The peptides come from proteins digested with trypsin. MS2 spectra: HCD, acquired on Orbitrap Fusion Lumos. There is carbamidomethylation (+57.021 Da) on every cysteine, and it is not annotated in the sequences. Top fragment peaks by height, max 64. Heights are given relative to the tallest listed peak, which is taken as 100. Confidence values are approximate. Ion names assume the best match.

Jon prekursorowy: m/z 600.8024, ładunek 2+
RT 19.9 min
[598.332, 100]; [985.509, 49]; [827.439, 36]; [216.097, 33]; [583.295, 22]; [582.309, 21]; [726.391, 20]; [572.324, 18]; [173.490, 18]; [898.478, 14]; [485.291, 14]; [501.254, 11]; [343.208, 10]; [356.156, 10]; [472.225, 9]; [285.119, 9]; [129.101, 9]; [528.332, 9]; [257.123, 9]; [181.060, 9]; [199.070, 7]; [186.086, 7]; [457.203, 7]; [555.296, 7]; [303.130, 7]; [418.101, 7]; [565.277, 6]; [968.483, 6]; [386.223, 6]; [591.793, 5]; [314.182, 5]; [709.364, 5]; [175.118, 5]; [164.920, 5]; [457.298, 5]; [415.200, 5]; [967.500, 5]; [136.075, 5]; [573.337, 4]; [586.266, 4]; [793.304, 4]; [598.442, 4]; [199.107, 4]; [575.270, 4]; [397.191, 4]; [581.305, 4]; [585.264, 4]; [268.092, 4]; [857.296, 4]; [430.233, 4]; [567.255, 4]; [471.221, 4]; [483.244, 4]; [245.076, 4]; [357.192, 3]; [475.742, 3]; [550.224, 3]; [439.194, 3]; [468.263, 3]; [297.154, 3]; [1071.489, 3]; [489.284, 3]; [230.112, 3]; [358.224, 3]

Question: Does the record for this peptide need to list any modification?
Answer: The answer is no.

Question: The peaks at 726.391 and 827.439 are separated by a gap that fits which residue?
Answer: Measured gap 101.048 versus residue mass 101.048: a match to threonine (T).

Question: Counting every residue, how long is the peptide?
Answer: 12 residues long.

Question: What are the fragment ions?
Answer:
175.118: y1 +R
343.208: y3 +PA
598.332: y6 +PAS
726.391: y7 +Q
827.439: y8 +T
898.478: y9 +A
985.509: y10 +S
216.097: b2 +SQ
303.130: b3 +S
581.305: y6-17
709.364: y7-17
967.500: y10-18
968.483: y10-17
199.070: b2-17
285.119: b3-18
356.156: b4-18
457.203: b5-18
585.264: b6-18
591.793: precursor-18^2
230.112: TQ internal
297.154: QPA internal

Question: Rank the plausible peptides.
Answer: SQSATQPASPAR [almost certain, 99%]

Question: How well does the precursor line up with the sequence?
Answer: Calculation gives m/z 600.8020, hence an error of +0.7 ppm.

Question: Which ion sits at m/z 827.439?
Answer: m/z 827.439 is assigned as y8, that is, the last 8 residues (TQPASPAR), charge 1+.